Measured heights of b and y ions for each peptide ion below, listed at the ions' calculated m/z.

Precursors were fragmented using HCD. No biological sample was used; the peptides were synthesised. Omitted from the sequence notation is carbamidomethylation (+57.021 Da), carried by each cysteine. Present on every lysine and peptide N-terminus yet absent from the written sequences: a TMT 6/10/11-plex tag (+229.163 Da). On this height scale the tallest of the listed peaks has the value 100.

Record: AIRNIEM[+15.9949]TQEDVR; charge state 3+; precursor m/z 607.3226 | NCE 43
274.187|100 "y(2)"
175.119|30 "y(1)"
301.207|8 "b(1)"
463.785|8 "b(6)(2+)"
285.700|7 "b(3)(2+)"
414.291|7 "b(2)"
342.721|6 "b(4)(2+)"
646.315|5 "y(5)"
389.214|3 "y(3)"
399.263|2 "b(5)(2+)"
747.363|2 "y(6)"
518.257|1 "y(4)"
926.562|1 "b(6)"

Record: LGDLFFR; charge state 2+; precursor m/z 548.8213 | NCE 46
515.303|100 "b(3)"
175.119|39 "y(1)"
582.340|31 "y(4)"
628.387|22 "b(4)"
322.187|6 "y(2)"
343.254|6 "b(1)"
400.276|6 "b(2)"
775.455|5 "b(5)"
469.256|4 "y(3)"
754.388|4 "y(6)"
697.367|1 "y(5)"

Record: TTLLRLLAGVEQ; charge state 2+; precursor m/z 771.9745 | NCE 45
545.350|100 "b(3)"
658.434|46 "b(4)"
432.266|44 "b(2)"
147.076|35 "y(1)"
331.218|35 "b(1)"
584.884|24 "b(9)(2+)"
1212.731|14 "y(11)"
1168.761|11 "b(9)"
520.855|9 "b(7)(2+)"
464.313|8 "b(6)(2+)"
556.374|8 "b(8)(2+)"
1111.683|8 "y(10)"
276.119|6 "y(2)"
634.419|6 "b(10)(2+)"
698.940|6 "b(11)(2+)"
814.535|6 "b(5)"
998.599|6 "y(9)"
927.619|4 "b(6)"
1040.703|4 "b(7)"

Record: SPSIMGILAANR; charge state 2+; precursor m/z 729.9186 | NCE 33
317.202|100 "b(1)"
1142.635|60 "y(11)"
175.119|25 "y(1)"
915.517|17 "b(7)"
714.426|14 "y(7)"
802.433|14 "b(6)"
845.466|14 "y(8)"
614.371|12 "b(4)"
745.412|11 "b(5)"
1028.601|8 "b(8)"
1099.638|8 "b(9)"
431.236|6 "y(4)"
501.287|6 "b(3)"
544.320|6 "y(5)"
1284.718|6 "b(11)"
571.821|5 "y(11)(2+)"
1045.582|5 "y(10)"
289.162|3 "y(2)"
360.199|3 "y(3)"
657.404|3 "y(6)"
958.550|3 "y(9)"
1170.675|3 "b(10)"

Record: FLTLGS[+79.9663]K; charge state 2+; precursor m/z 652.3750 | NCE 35
377.239|100 "b(1)"
376.276|91 "y(1)"
490.323|79 "b(2)"
591.370|67 "b(3)"
704.454|32 "b(4)"
761.476|14 "b(5)"
814.427|7 "y(5)"
600.296|6 "y(3)"
543.274|5 "y(2)"
713.380|5 "y(4)"
927.511|5 "y(6)"

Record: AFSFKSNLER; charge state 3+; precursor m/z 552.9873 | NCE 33
175.119|100 "y(1)"
741.922|60 "b(9)(2+)"
520.321|40 "b(5)(2+)"
620.858|40 "b(7)(2+)"
677.400|20 "b(8)(2+)"

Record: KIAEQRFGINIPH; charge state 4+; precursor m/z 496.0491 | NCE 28
539.328|100 "b(10)(3+)"
577.022|73 "b(11)(3+)"
253.130|29 "y(2)"
808.488|18 "b(10)(2+)"
450.800|16 "b(4)(2+)"
156.077|15 "y(1)"
501.313|10 "b(9)(3+)"
541.299|7 "y(9)(2+)"
609.373|6 "b(12)(3+)"
395.589|4 "b(6)(3+)"
463.619|3 "b(8)(3+)"
294.218|2 "b(1)(2+)"
350.760|2 "b(2)(2+)"
386.278|2 "b(3)(2+)"
480.257|1 "y(4)"
650.362|1 "y(6)"

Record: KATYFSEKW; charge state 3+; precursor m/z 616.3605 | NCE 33
380.260|100 "b(3)(2+)"
461.792|88 "b(4)(2+)"
535.326|64 "b(5)(2+)"
562.355|47 "y(2)"
778.430|46 "y(4)"
643.363|43 "b(7)(2+)"
329.736|36 "b(2)(2+)"
578.842|34 "b(6)(2+)"
294.218|27 "b(1)(2+)"
925.498|27 "y(5)"
691.398|18 "y(3)"
1088.561|14 "y(6)"
205.097|8 "y(1)"
587.428|8 "b(1)"
658.465|6 "b(2)"
1189.609|6 "y(7)"
759.513|5 "b(3)"
922.576|5 "b(4)"
1069.645|5 "b(5)"
1260.646|5 "y(8)"
821.992|4 "b(8)(2+)"
463.253|2 "y(5)(2+)"

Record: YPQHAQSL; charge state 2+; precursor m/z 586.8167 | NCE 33
378.206|100 "b(4)(2+)"
618.345|89 "b(3)"
413.724|80 "b(5)(2+)"
477.753|68 "b(6)(2+)"
110.071|47 "immonium H"
755.404|37 "b(4)"
826.441|25 "b(5)"
393.234|23 "b(1)"
521.269|21 "b(7)(2+)"
555.289|9 "y(5)"
219.134|7 "y(2)"
347.193|7 "y(3)"
132.102|6 "y(1)"
780.400|4 "y(7)"

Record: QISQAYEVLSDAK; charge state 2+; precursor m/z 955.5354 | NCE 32
447.313|100 "y(2)"
358.229|63 "b(1)"
471.313|39 "b(2)"
757.441|32 "b(5)"
649.372|29 "y(4)"
376.276|28 "y(1)"
686.403|28 "b(4)"
1049.547|28 "b(7)"
762.456|26 "y(5)"
558.345|21 "b(3)"
1148.615|21 "b(8)"
1463.758|21 "b(11)"
861.524|18 "y(6)"
1439.758|18 "y(11)"
920.504|17 "b(6)"
1153.630|17 "y(8)"
1224.667|15 "y(9)"
990.567|14 "y(7)"
562.340|13 "y(3)"
1261.699|12 "b(9)"
1552.842|11 "y(12)"
1352.726|6 "y(10)"
1534.795|4 "b(12)"
1348.731|3 "b(10)"

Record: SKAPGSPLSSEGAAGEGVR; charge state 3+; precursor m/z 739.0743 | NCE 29
493.805|100 "b(6)(2+)"
1019.475|76 "y(11)"
598.874|69 "b(8)(2+)"
716.369|62 "y(8)"
1229.612|56 "y(13)"
932.443|48 "y(10)"
642.390|47 "b(9)(2+)"
175.119|44 "y(1)"
331.209|38 "y(3)"
814.456|38 "b(13)(2+)"
373.252|37 "b(3)(2+)"
778.938|37 "b(12)(2+)"
750.427|35 "b(11)(2+)"
986.604|33 "b(6)"
845.411|26 "y(9)"
685.906|25 "b(10)(2+)"
943.007|25 "b(16)(2+)"
450.289|24 "b(5)(2+)"
1470.718|23 "y(16)"
745.497|22 "b(3)"
849.975|22 "b(14)(2+)"
615.310|20 "y(13)(2+)"
1132.559|20 "y(12)"
337.734|15 "b(2)(2+)"
517.273|15 "y(5)"
971.518|14 "b(17)(2+)"
735.863|13 "y(16)(2+)"
1373.666|13 "y(15)"
878.486|12 "b(15)(2+)"
1021.052|12 "b(18)(2+)"
588.310|11 "y(6)"
1316.644|10 "y(14)"
542.332|9 "b(7)(2+)"
674.460|9 "b(2)"
950.010|9 "y(18)(2+)"
317.202|8 "b(1)"
659.347|8 "y(7)"
1541.755|6 "y(17)"

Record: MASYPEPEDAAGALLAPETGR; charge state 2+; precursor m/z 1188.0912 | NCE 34
682.343|100 "b(4)"
519.280|86 "b(3)"
1126.621|58 "y(12)"
559.283|51 "y(5)"
432.248|47 "b(2)"
908.439|47 "b(6)"
1467.744|47 "y(15)"
1693.839|41 "y(17)"
361.211|39 "b(1)"
175.119|31 "y(1)"
1249.561|29 "b(9)"
630.321|27 "y(6)"
743.405|14 "y(7)"
984.547|14 "y(10)"
856.489|10 "y(8)"
1241.648|8 "y(13)"
1055.584|7 "y(11)"
1134.534|7 "b(8)"
1596.786|7 "y(16)"
1632.778|7 "b(14)"
232.140|5 "y(2)"
734.376|5 "y(15)(2+)"
1856.902|5 "y(18)"

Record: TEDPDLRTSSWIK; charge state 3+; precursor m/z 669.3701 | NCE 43
575.287|100 "b(3)"
376.276|62 "y(1)"
610.372|56 "y(8)(2+)"
787.367|36 "b(5)"
460.260|25 "b(2)"
489.360|25 "y(2)"
331.218|18 "b(1)"
716.411|13 "y(10)(2+)"
675.439|9 "y(3)"
950.551|8 "y(6)"
762.471|7 "y(4)"
849.503|7 "y(5)"
553.830|3 "y(7)(2+)"
672.340|2 "b(4)"
900.451|2 "b(6)"
666.336|1 "b(10)(2+)"
759.375|1 "b(11)(2+)"